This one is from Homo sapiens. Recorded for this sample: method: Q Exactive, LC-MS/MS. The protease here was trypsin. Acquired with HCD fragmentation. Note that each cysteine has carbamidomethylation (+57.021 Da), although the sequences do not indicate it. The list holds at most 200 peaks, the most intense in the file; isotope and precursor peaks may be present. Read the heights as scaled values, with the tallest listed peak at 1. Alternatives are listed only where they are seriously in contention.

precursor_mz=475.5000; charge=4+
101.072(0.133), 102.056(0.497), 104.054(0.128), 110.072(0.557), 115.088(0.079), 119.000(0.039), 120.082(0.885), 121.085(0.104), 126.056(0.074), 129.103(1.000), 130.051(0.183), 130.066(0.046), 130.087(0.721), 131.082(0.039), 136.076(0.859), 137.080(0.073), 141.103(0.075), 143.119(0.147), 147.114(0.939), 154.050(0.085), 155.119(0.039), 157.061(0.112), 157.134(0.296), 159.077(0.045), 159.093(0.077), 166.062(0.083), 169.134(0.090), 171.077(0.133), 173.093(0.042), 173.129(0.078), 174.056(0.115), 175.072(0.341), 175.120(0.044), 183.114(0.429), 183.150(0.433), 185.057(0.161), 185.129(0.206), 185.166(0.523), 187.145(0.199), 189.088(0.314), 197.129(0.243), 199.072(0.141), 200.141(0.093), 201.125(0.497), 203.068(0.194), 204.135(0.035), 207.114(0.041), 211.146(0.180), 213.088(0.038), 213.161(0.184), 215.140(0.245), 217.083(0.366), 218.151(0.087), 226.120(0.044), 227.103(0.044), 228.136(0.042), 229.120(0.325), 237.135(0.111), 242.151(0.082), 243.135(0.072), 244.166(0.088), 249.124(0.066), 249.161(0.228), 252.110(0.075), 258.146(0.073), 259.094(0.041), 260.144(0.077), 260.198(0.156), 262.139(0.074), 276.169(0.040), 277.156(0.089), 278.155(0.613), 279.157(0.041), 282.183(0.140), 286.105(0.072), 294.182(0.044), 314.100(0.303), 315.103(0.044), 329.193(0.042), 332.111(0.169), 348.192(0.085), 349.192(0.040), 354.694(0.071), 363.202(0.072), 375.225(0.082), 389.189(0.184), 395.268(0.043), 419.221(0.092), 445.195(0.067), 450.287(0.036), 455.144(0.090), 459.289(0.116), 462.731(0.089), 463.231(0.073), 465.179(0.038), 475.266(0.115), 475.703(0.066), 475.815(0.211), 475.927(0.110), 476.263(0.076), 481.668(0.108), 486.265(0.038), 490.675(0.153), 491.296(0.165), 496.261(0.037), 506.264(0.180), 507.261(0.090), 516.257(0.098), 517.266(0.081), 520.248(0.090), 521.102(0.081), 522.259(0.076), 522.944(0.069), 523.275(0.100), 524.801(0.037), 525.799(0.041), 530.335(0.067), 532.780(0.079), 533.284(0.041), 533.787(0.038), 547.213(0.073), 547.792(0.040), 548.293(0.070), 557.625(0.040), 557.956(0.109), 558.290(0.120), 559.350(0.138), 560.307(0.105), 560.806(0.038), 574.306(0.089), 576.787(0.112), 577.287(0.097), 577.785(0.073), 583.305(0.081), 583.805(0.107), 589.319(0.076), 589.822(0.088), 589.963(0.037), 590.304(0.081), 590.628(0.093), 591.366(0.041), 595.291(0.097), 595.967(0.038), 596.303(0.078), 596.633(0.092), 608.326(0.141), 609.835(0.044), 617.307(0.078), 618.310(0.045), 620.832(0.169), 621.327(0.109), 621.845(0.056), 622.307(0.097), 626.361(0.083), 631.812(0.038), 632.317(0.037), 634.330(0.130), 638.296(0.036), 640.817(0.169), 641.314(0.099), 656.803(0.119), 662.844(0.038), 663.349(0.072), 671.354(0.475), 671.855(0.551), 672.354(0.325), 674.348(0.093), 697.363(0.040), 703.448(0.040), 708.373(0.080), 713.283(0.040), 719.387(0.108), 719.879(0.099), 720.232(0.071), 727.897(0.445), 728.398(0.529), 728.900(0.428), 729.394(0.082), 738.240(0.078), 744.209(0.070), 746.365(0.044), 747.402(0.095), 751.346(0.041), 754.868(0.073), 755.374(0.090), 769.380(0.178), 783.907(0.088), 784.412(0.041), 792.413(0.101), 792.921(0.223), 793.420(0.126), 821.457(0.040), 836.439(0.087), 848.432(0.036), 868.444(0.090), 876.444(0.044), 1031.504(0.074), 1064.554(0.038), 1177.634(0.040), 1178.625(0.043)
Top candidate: LDSELTARHELQVEMK (confidence 99%)
Modifications: none; Elemental formula: C80H135N23O28S; Theoretical neutral mass: 1897.9568 Da; Mass error: +7.4 ppm; Protein match: Protein diaphanous homolog 1 (DIAPH1, O60610); Residues: 488-503; Protein's organism: Homo sapiens; Residues the ladder does not order: A7-R8, V13-E14
Ion assignments: 101.072 Imm-Q | 102.056 Imm-E | 104.054 Imm-M | 110.072 Imm-H | 129.103 y1-H2O | 130.087 y1-NH3 | 147.114 y1 | 201.125 a2 | 229.120 b2 | 260.144 y2-H2O | 278.155 y2 | 279.157 y2 M+1 | 314.100 int. DSE-H2O | 315.103 int. DSE-H2O M+1 | 329.193 int. TAR | 332.111 int. DSE | 389.189 y3-H2O | 445.195 b4 | 506.264 y4 | 507.261 y8(2+) | 557.625 y14(3+) | 576.787 b10(2+) | 577.287 b10(2+) M+1 | 577.785 b10(2+) M+2 | 595.967 y15(3+) | 596.303 y15(3+) M+1 | 596.633 y15(3+) M+2 | 617.307 y5-NH3 | 618.310 y5-NH3 M+1 | 620.832 y10(2+) | 634.330 y5 | 662.844 y11-NH3(2+) | 671.354 y11(2+) | 671.855 y11(2+) M+1 | 672.354 y11(2+) M+2 | 697.363 b12(2+) | 719.387 y12-NH3(2+) | 727.897 y12(2+) | 728.398 y12(2+) M+1 | 728.900 y12(2+) M+2 | 747.402 y6 | 783.907 y13-NH3(2+) | 784.412 y13-NH3(2+) M+1 | 792.413 y13(2+) | 876.444 y7